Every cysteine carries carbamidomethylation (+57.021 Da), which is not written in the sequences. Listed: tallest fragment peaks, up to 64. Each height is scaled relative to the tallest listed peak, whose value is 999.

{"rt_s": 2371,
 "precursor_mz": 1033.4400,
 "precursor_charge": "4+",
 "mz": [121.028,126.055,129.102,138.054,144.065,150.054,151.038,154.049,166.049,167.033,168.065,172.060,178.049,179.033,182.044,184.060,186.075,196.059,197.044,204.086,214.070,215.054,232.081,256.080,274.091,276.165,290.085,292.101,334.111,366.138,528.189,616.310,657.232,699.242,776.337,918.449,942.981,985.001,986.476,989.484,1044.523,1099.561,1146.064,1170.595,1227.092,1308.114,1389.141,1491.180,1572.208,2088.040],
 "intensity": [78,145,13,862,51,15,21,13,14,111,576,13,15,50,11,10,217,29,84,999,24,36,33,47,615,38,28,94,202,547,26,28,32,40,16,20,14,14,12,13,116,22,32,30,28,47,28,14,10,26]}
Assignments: 138.054 (oxonium HexNAc fragment) | 144.065 (oxonium HexNAc fragment) | 168.065 (oxonium HexNAc-2H2O) | 186.075 (oxonium HexNAc-H2O) | 204.086 (oxonium HexNAc) | 274.091 (oxonium NeuAc-H2O) | 276.165 (y2) | 292.101 (oxonium NeuAc) | 366.138 (oxonium HexHexNAc) | 528.189 (oxonium Hex2HexNAc) | 616.310 (b5) | 657.232 (oxonium HexHexNAcNeuAc) | 776.337 (b6) | 942.981 (Y0^2+) | 986.476 (b8) | 1044.523 (Y1^2+) | 1099.561 (b9) | 1146.064 (Y2^2+) | 1170.595 (b10) | 1227.092 (Y3^2+) | 1308.114 (Y4^2+) | 1389.141 (Y5^2+) | 2088.040 (Y1)
Putative IDs:
#1 KVCLDCPLLAPLN(HexNAc5Hex4NeuAc2)DTR, probability 0.90
Elemental formula: C166H276N30O86S2 | Calculated monoisotopic mass: 4129.7587 Da | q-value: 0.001 | Protein: Alpha-2-HS-glycoprotein (AHSG, A0A5F5Q0V8) | Organism: Equus caballus | Measured neutral mass: 4129.731 Da

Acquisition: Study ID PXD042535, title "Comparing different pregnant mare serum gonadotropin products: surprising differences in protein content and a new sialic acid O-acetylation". Species of origin: Equus caballus. Sample details: material: pregnant mare serum gonadotropin product; product: company A. Digestion enzyme: trypsin. Which instrument? Q Exactive.